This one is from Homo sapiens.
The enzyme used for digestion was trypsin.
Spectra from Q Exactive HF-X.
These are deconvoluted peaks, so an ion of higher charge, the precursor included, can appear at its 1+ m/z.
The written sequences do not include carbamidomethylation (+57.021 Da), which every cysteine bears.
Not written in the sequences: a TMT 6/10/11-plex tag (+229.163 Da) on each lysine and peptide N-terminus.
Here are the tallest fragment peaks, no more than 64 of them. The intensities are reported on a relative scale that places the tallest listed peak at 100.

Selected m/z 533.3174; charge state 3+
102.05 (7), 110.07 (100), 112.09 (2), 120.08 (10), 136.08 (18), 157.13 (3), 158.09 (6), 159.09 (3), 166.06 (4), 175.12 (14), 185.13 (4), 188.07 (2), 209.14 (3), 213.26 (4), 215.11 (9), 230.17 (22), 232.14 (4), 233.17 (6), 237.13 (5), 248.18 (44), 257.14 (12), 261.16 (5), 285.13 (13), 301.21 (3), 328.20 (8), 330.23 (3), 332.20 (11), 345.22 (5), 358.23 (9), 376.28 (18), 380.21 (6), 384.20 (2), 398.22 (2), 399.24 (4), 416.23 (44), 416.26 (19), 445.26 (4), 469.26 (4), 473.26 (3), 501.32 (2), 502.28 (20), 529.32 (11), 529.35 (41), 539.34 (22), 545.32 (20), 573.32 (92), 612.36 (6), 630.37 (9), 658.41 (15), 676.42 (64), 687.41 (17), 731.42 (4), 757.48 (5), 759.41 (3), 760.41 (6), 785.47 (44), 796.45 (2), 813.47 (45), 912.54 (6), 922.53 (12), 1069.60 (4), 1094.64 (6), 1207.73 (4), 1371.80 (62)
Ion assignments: 175.12 is y1 +R, 232.14 is y2 +G, 345.22 is y3 +L, 416.26 is y4 +A, 529.35 is y5 +I, 676.42 is y6 +F, 813.47 is y7 +H, 912.54 is y8 +V, 358.23 is b1 +Q, 445.26 is b2 +S, 502.28 is b3 +G, 573.32 is b4 +A, 785.47 is b6 +IV, 922.53 is b7 +H, 1069.60 is b8 +F, 158.09 is y1-NH3, 215.11 is y2-NH3, 328.20 is y3-NH3, 399.24 is y4-NH3, 796.45 is y7-NH3, 330.23 is a1, 545.32 is a4, 757.48 is a6, 157.13 is AI-CO internal, 185.13 is AI internal, 209.14 is VH-CO internal, 233.17 is FI-CO internal, 237.13 is VH internal, 257.14 is HF-CO internal, 261.16 is FI internal, 285.13 is HF internal, 332.20 is FIA internal, 384.20 is VHF internal, 398.22 is HFI internal, 469.26 is HFIA internal, 110.07 is immonium H, 112.09 is immonium R-NH3, 120.08 is immonium F, 230.17 is cleaved tag
Hits:
  QSGAIVHFIALGR: 0.99
Mods: only the fixed ones | Monoisotopic mass: 1596.9303 Da | Precursor mass error: +0.0 ppm | Explained intensity: 67% | Cleavages seen: 12 of 12 | Protein match: Calcium-activated chloride channel regulator 4 (CLCA4, Q14CN2) | Protein positions: 428-440 | Precursor neutral mass: 1596.930 Da | Stretches of unproven order: none